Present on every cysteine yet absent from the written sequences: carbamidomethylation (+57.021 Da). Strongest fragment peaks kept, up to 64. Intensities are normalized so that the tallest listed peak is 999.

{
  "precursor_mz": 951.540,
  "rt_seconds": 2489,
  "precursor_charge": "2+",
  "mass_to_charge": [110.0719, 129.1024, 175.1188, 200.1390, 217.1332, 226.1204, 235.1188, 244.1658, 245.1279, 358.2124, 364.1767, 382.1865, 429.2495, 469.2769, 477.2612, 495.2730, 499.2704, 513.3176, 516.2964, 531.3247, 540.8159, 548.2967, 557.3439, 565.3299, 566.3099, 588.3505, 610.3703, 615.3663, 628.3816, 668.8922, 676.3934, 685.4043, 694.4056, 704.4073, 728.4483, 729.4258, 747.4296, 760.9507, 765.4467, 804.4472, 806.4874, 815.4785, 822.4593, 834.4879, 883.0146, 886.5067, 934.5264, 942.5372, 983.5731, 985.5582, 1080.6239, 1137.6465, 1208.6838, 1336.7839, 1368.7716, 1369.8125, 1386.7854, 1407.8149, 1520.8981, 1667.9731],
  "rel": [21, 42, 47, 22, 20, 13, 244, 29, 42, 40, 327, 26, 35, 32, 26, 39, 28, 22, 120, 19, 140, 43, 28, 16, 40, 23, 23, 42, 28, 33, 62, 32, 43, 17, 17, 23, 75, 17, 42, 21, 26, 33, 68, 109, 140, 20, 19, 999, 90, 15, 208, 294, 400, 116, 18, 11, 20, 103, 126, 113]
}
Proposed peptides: {"HPFLAKAGPPASIVPLMR": 0.99}
Modifications: none
Elemental formula: C89H144N24O20S
Intensity explained: 93%
Precursor neutral mass: 1901.065 Da
Annotation: [(110.0719, "imm H"), (175.1188, "y1"), (200.1390, "AK internal"), (217.1332, "PF-CO internal"), (226.1204, "AGP internal"), (235.1188, "b2"), (245.1279, "PF internal"), (358.2124, "PFL internal"), (364.1767, "b3-H2O"), (382.1865, "b3"), (429.2495, "PFLA internal"), (477.2612, "b4-H2O"), (495.2730, "b4"), (499.2704, "y4-NH3"), (516.2964, "y4"), (540.8159, "y10++"), (548.2967, "b5-H2O"), (557.3439, "PFLAK internal"), (566.3099, "b5"), (615.3663, "y5"), (628.3816, "PFLAKA internal"), (668.8922, "y13++"), (676.3934, "b6-H2O"), (694.4056, "b6"), (704.4073, "y14++"), (728.4483, "y6"), (747.4296, "b7-H2O"), (760.9507, "y15++"), (765.4467, "b7"), (804.4472, "b8-H2O"), (815.4785, "y7"), (822.4593, "b8"), (834.4879, "y16++"), (883.0146, "y17++"), (942.5372, "precursor-H2O++"), (983.5731, "y9"), (1080.6239, "y10"), (1137.6465, "y11"), (1208.6838, "y12"), (1336.7839, "y13"), (1368.7716, "b14-H2O"), (1386.7854, "b14"), (1407.8149, "y14"), (1520.8981, "y15"), (1667.9731, "y16")]

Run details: Biological source: Homo sapiens. Enzyme used for proteolysis: trypsin. For these spectra the fragmentation method was HCD.